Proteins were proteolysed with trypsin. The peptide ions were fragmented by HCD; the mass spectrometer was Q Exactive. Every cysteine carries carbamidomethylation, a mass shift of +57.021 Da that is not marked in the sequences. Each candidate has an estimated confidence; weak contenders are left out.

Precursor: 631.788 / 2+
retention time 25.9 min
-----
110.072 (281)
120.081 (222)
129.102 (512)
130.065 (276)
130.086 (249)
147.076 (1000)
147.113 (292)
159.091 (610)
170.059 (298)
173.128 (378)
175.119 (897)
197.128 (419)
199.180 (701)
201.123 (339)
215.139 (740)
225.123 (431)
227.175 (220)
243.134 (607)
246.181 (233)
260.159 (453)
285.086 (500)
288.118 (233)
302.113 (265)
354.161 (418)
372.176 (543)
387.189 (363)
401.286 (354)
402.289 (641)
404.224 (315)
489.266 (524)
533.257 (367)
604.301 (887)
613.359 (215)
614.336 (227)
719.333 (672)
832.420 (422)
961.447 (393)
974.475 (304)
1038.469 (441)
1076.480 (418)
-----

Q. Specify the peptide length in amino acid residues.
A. It has 10 residues.

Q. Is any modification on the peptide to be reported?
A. The answer is no.

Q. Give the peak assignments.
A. {"immonium W": 159.091, "y1": 175.119, "b2": 302.113, "y3": 404.224, "y4": 533.257, "y5": 604.301, "y6": 719.333, "y7": 832.420, "y8": 961.447, "y9": 1076.480}

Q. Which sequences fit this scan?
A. WDELDAETQR (prob. 99%)

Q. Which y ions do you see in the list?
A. y1, y3, y4, y5, y6, y7, y8 and y9.

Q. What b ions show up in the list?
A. b2.

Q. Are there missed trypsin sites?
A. No.

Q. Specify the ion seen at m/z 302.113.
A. m/z 302.113 represents b2, namely the first 2 residues (WD), charge 1+.